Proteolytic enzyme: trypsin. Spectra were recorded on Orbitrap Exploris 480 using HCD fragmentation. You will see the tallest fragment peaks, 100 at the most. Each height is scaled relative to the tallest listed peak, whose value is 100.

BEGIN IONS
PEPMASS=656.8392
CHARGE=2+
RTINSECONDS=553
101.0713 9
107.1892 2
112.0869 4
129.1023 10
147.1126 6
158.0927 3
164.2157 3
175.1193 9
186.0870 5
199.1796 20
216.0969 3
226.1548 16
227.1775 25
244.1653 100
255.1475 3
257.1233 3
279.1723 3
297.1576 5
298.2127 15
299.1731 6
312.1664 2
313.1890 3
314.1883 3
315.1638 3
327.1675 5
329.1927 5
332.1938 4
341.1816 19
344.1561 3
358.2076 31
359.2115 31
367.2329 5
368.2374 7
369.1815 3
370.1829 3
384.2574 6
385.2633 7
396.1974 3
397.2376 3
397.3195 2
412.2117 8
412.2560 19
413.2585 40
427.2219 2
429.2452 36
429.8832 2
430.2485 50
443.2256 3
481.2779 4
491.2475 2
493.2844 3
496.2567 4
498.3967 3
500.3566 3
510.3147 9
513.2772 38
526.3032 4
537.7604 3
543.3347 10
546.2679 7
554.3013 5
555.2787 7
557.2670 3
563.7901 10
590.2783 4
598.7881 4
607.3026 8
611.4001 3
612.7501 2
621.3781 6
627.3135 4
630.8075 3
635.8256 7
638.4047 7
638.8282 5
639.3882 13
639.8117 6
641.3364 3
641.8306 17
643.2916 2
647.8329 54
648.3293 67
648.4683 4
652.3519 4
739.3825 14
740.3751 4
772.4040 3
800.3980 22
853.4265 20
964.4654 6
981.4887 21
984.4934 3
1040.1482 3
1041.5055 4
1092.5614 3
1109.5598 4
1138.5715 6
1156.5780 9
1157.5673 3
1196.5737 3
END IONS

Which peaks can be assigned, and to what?
p-NH3(2+) 648.3293 | p-H2O(2+) 647.8329 | y5 513.2772 | b7 800.3980 | y9-NH3 981.4887 | y8-NH3 853.4265 | y7-NH3 739.3825 | y10(2+) 563.7901 | immonium Q 101.0713 | y1 175.1193 | y11(2+) 607.3026 | y10-NH3(2+) 555.2787 | b11 1138.5715 | b3-H2O 297.1576 | y3 329.1927 | immonium R-NH3 112.0869 | y5-NH3 496.2567 | y6-NH3 652.3519 | b10 1041.5055 | y11-NH3(2+) 598.7881 | y10-NH3 1109.5598 | y1-NH3 158.0927 | internal-SQQ 344.1561 | y11-NH3 1196.5737 | b9 984.4934 | a7 772.4040 | y2-NH3 255.1475 | b5 557.2670 | b4 443.2256 | b3 315.1638 | y8-NH3(2+) 427.2219 | y3-NH3 312.1664 | y9-NH3(2+) 491.2475

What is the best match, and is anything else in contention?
{"VSQQNSRPSGPR": "near certain"}

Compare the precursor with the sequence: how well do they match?
We calculate m/z 656.8395, so the error is -0.4 ppm.

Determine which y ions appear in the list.
y1, y3, y5, y10 and y11.